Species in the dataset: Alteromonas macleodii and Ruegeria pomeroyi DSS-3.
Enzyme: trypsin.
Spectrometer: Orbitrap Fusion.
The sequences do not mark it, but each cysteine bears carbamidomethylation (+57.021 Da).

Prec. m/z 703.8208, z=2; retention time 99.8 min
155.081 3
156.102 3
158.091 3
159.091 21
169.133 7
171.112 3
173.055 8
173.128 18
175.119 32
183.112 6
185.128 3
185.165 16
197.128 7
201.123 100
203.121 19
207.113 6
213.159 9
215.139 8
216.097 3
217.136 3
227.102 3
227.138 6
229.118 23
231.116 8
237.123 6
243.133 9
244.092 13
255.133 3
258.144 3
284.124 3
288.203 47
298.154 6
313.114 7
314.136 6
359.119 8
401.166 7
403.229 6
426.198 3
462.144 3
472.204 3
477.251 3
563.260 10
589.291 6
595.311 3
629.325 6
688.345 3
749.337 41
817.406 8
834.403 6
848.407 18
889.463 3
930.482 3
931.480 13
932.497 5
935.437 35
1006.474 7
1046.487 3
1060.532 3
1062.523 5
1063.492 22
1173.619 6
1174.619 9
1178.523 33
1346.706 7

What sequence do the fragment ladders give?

Converting the precursor at m/z 703.8208 (2+) to neutral mass gives 1405.627 Da.

Starting from water plus a proton (19.018), the y series reads from the C-terminus:
y1 175.119: +156.101 = R
y2 288.203: +113.084 = L/I
y3 403.229: +115.026 = D
y4 563.260: +160.031 = C(+57.02)
y5 749.337: +186.077 = W
y6 848.407: +99.070 = V
y7 935.437: +87.030 = S
y8 1006.474: +71.037 = A
y9 1063.492: +57.018 = G
y10 1178.523: +115.031 = D
Intact peptide (MH+) less the final y ion: 228.11 = a gap, perhaps D + L/I, or E + V, or M + P

The b ladder begins at 1.007 (a proton) and is read from the N-terminus:
b2 229.118: +228.111 = a gap, perhaps D + L/I, or E + V, or M + P
b4 401.166: +172.048 = a gap, perhaps D + G
b5 472.204: +71.038 = A

Reading, N- to C-terminus: [gap 228.111]DGASVWCDLR (unresolved stretches are given as masses). Mass does not tell L from I, so L stands for either.

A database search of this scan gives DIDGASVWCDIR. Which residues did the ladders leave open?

DI accounts for the 228.111 gap (calc. 228.111).
The peptide's calculated mass is 1405.630 Da.

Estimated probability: 0.99
What each peak is: 158.09 (y1-NH3), 159.09 (W immonium), 173.06 (int DG), 175.12 (y1), 201.12 (a2), 216.10 (int GAS), 229.12 (b2), 244.09 (int DGA), 258.14 (int ASV), 288.20 (y2), 401.17 (b4), 403.23 (y3), 462.14 (int WCD), 472.20 (b5), 563.26 (y4), 749.34 (y5), 848.41 (y6), 935.44 (y7), 1006.47 (y8), 1063.49 (y9), 1178.52 (y10)